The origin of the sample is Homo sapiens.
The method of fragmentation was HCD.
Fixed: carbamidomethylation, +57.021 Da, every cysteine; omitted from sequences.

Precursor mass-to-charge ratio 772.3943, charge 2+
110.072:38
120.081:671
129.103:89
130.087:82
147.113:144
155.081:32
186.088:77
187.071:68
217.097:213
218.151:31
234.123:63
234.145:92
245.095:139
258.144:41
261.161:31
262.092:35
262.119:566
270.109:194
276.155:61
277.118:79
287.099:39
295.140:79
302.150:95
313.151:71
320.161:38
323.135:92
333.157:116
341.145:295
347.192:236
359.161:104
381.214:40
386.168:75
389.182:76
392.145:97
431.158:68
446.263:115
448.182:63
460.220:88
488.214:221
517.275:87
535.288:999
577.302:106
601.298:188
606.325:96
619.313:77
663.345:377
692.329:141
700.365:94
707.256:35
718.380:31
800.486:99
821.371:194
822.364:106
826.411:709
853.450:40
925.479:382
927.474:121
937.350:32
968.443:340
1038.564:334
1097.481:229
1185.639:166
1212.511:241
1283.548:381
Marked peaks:
- 535.288: y(5)
- 826.411: y(8)
- 120.081: F immonium
- 925.479: y(9)
- 663.345: y(7)
- 1038.564: y(10)
- 341.145: b(4)-H2O
- 488.214: b(5)-H2O
- 270.109: b(3)-H2O
- 601.298: b(6)-H2O
- 1185.639: y(11)
- 147.113: y(1)
- 606.325: y(6)
- 302.150: PGF internal
- 700.365: b(7)-H2O
- 234.145: y(2)
- 129.103: y(1)-H2O
- 517.275: y(5)-H2O
- 130.087: y(1)-NH3
- 619.313: b(6)
- 389.182: YGAP internal
- 187.071: b(2)
- 381.214: y(3)
- 320.161: TAF internal
- 155.081: PG internal
- 718.380: b(7)
- 261.161: FL internal
Sequence: EGTAFLVYGAPGFSK [almost certain]
Chemical formula: C73H106N16O21
Calculated monoisotopic mass: 1542.7718 Da
Precursor error: +1.4 ppm
From protein: Cholinesterase (BCHE, P06276)
Location: 353-367
Order not shown by the fragments: E1-G2, T3-A4, P11-G12